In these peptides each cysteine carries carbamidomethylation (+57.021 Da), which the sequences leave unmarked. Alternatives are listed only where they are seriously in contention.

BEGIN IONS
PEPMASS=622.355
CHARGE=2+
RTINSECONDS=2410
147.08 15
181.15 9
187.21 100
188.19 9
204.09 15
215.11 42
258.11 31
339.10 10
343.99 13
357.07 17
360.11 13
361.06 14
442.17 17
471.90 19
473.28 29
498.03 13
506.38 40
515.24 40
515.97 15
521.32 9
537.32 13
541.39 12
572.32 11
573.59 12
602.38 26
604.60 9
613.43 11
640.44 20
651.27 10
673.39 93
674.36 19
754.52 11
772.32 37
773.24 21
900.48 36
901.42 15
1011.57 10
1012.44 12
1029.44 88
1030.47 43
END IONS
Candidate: TIEQVAELRGK
Conf.: 99%
Modified residues: none
Calculated mass: 1242.6932 Da
Bonds covered: 10 of 10
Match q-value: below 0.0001
From protein: Small ribosomal subunit protein uS5 (rpsE, D6GQ55)
Position in protein: 151-161
Organism: Filifactor alocis
Neutral mass: 1242.695 Da
Order not fixed by the main ion series: none
Annotation:
- y1, 147.08
- a2, 187.21
- y2, 204.09
- b2, 215.11
- y3, 360.11
- y4, 473.28
- y9-H2O 2+, 506.38
- y9 2+, 515.24
- y10 2+, 572.32
- y5, 602.38
- prec-H2O 2+, 613.43
- y6, 673.39
- y6 iso1, 674.36
- y7, 772.32
- y7 iso1, 773.24
- y8, 900.48
- y8 iso1, 901.42
- y9-H2O, 1011.57
- y9, 1029.44
- y9 iso1, 1030.47

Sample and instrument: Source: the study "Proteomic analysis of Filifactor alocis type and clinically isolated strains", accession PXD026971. Sample: Filifactor alocis. Recorded for this sample: material: cells; medium: fastidious anaerobe agar; time: 3 days; extract: tryptic digest (PreOmics iST). Enzymatic digestion was performed using trypsin. Acquisition: HCD on Orbitrap Fusion. The fragment scans are low resolution (about ±0.5 m/z).